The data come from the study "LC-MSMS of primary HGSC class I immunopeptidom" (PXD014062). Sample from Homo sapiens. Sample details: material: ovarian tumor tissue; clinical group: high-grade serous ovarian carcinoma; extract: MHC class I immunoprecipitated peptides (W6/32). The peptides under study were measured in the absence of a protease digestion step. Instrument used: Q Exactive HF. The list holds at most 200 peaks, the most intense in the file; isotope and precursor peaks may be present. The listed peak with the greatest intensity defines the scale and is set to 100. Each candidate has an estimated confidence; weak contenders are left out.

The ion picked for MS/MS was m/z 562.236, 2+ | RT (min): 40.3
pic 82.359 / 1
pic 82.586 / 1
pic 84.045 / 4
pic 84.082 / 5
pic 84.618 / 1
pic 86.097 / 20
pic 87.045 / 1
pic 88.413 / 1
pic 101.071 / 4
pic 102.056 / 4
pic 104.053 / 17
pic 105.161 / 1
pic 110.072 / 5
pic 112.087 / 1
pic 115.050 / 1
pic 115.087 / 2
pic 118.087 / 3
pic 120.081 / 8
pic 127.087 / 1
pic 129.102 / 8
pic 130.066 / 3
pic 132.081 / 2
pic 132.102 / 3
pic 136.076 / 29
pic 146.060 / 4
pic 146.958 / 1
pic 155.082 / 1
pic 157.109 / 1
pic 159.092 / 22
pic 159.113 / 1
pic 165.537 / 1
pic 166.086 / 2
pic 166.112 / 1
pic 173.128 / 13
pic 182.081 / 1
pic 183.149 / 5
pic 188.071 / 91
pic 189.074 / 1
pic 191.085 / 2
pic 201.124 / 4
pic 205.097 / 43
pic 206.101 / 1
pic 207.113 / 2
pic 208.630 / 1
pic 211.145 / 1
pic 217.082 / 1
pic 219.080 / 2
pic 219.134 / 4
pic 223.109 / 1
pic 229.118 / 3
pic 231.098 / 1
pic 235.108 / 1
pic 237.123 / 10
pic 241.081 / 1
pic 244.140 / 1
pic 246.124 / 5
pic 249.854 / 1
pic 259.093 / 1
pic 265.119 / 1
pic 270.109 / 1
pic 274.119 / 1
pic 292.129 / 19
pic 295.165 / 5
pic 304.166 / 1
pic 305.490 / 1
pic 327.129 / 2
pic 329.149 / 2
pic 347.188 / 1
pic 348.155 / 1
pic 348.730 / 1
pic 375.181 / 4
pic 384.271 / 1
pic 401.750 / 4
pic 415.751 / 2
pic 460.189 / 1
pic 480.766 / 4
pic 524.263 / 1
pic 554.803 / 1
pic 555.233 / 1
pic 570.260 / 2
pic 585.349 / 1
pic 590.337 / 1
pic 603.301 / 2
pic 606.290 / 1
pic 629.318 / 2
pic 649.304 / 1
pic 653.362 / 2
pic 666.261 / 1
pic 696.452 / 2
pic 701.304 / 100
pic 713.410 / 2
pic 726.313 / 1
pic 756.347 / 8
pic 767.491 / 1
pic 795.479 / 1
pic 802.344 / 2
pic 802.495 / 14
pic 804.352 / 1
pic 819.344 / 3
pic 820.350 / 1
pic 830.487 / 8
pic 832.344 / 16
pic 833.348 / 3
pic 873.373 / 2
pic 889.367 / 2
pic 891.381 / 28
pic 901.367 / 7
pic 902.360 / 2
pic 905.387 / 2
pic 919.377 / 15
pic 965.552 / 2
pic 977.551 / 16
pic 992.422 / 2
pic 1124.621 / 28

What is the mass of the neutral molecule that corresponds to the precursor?
Evaluating 2 × (m/z − 1.00728) gives 1122.457 Da.

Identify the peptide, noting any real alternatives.
MSRGPGDMSW
ID confidence: confident, 99%
Alternatives: none in contention

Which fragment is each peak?
104.05  imm M
112.09  imm R-NH3
159.09  imm W
191.09  a2+
205.10  y1+
206.10  y1+ iso1
219.08  b2+
270.11  int PGD
274.12  y2-H2O+
292.13  y2+
327.13  int GPGD
347.19  a3+
375.18  b3+
460.19  b9++
701.30  b7+
804.35  a8+
832.34  b8+
833.35  b8+ iso1
891.38  a9+
901.37  b9-H2O+
905.39  y8+
919.38  b9+
992.42  y9+